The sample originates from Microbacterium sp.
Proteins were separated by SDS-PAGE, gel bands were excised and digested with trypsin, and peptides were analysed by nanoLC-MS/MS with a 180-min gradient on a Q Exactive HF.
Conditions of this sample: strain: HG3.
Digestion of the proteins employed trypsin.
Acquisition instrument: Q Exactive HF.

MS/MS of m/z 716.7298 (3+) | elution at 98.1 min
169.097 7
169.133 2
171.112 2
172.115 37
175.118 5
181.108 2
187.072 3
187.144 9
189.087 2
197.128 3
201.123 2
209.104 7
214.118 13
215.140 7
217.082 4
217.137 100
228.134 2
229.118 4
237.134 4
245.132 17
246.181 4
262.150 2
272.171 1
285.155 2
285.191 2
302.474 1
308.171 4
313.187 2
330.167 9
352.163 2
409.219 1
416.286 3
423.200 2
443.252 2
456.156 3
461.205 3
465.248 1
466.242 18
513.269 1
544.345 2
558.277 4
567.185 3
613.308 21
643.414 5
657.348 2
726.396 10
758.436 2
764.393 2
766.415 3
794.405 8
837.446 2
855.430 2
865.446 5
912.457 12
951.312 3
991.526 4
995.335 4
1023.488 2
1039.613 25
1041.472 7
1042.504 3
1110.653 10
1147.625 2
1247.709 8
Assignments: 246.181 is y2 +VK | 416.286 is y4 +GL | 544.345 is y5 +Q | 643.414 is y6 +V | 758.436 is y7 +D | 1039.613 is y10 +PAI | 1110.653 is y11 +A | 1247.709 is y12 +H | 245.132 is b2 +MI | 461.205 is b4 +TD | 217.137 is a2 | 169.097 is int(AP) | 171.112 is int(GL) | 181.108 is int(HA-CO) | 187.144 is int(IT-CO) | 189.087 is int(TD-CO) | 197.128 is int(IT-H2O) | 201.123 is int(DL-CO) | 209.104 is int(HA) | 215.140 is int(IT) | 217.082 is int(TD) | 228.134 is int(VQ) | 229.118 is int(DL) | 237.134 is int(VH) | 285.155 is int(VQG) | 308.171 is int(VHA) | 330.167 is int(ITD) | 352.163 is int(DVH) | 423.200 is int(DVHA) | 443.252 is int(ITDL) | 465.248 is int(IDVH)
Match: MITDLIDVHAPAIDVQGLVK - 99%
PTMs: none
Formula: C96H162N24O29S
Calculated mass: 2147.1660 Da
Explained intensity: 57%
Bonds covered: 10 of 19
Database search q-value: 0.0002
Observed mass: 2147.168 Da